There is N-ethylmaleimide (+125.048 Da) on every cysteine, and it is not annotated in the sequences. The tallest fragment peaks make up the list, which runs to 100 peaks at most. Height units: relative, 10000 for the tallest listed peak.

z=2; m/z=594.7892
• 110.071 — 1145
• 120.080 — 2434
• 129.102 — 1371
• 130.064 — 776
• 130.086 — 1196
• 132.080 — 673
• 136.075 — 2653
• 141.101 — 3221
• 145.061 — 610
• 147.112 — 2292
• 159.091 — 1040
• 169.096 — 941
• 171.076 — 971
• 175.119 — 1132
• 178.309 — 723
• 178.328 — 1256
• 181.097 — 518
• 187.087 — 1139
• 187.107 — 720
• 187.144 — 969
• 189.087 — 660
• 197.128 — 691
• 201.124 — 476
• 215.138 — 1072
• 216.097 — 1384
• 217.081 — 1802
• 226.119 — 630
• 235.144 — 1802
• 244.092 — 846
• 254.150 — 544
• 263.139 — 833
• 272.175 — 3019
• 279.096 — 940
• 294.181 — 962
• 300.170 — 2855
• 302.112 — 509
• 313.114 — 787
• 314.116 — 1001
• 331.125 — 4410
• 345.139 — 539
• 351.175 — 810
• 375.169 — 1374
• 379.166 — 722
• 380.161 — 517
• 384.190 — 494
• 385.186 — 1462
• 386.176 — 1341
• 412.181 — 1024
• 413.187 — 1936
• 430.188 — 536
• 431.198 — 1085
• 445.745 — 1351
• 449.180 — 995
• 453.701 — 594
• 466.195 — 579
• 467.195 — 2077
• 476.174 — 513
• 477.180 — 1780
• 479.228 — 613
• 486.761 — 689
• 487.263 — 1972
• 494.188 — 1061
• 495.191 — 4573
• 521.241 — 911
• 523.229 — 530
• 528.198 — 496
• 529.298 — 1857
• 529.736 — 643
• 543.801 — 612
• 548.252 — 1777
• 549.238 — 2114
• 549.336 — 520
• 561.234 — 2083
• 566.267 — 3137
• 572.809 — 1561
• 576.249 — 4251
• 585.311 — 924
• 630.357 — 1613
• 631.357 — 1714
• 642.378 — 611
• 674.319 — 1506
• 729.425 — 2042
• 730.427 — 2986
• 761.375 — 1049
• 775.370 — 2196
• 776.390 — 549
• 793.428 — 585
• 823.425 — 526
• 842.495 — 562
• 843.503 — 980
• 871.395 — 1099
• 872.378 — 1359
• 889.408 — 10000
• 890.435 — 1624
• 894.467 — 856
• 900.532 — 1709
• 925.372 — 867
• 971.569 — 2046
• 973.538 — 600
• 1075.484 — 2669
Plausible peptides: {"LWNTLGECK": "near certain"}
PTMs: only the fixed ones; Formula: C53H81N13O16S; Error: -0.5 ppm; Matched intensity: 25%; Bond coverage: 7 of 8; Residues whose order the peaks leave open: G6-E7
Explained peaks: 129.102 = y1-H2O | 130.086 = y1-NH3 | 147.112 = y1 | 159.091 = immonium W | 272.175 = a2 | 300.170 = b2 | 375.169 = y2 | 529.736 = y8-NH3²⁺ | 561.234 = y4 | 674.319 = y5 | 775.370 = y6 | 871.395 = y7-H2O | 872.378 = y7-NH3 | 889.408 = y7 | 1075.484 = y8

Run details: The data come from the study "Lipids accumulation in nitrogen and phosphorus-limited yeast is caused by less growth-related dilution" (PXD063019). Species in the dataset: Yarrowia lipolytica and Rhodotorula toruloides. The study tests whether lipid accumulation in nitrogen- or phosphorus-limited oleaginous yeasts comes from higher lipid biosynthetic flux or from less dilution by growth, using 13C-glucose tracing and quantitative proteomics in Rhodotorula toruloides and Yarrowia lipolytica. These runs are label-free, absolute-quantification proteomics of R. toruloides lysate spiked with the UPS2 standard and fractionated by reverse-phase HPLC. Sample details: strain: IFO0880; material: cells; method: label-free data-dependent acquisition, Orbitrap Fusion Lumos. Peptides were generated by digestion with trypsin. Fragment ions were generated by HCD.